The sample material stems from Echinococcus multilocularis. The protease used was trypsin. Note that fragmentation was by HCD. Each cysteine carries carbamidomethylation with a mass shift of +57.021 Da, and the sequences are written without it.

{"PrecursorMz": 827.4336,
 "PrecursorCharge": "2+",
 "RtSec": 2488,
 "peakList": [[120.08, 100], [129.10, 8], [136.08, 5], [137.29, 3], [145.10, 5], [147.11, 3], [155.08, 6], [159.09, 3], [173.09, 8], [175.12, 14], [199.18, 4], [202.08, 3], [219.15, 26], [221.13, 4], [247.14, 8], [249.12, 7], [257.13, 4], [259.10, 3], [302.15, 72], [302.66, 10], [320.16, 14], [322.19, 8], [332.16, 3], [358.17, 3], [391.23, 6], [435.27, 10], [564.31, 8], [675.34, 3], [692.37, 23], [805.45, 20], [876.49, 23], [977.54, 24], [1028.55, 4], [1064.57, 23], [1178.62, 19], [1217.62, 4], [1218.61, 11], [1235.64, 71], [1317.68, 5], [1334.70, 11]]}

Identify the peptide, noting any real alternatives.
ATFVGNSTAIQELFR
Estimated confidence: near certain

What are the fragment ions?
120.08 [imm F] | 145.10 [a2] | 155.08 [b2-H2O] | 173.09 [b2] | 175.12 [y1] | 202.08 [internal NS] | 219.15 [internal FV-CO] | 221.13 [internal TF-CO] | 247.14 [internal FV] | 249.12 [internal TF] | 259.10 [internal GNS] | 302.15 [b3-H2O] | 320.16 [b3] | 322.19 [y2] | 358.17 [internal VGNS] | 435.27 [y3] | 564.31 [y4] | 675.34 [y5-NH3] | 692.37 [y5] | 805.45 [y6] | 876.49 [y7] | 977.54 [y8] | 1064.57 [y9] | 1178.62 [y10] | 1217.62 [y11-H2O] | 1218.61 [y11-NH3] | 1235.64 [y11] | 1317.68 [y12-NH3] | 1334.70 [y12]

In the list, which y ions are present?
y1, y2, y3, y4, y5, y6, y7, y8, y9, y10, y11 and y12.

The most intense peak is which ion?
The ion at m/z 120.08 is imm F, corresponding to the immonium ion of phenylalanine.

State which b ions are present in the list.
b2 and b3.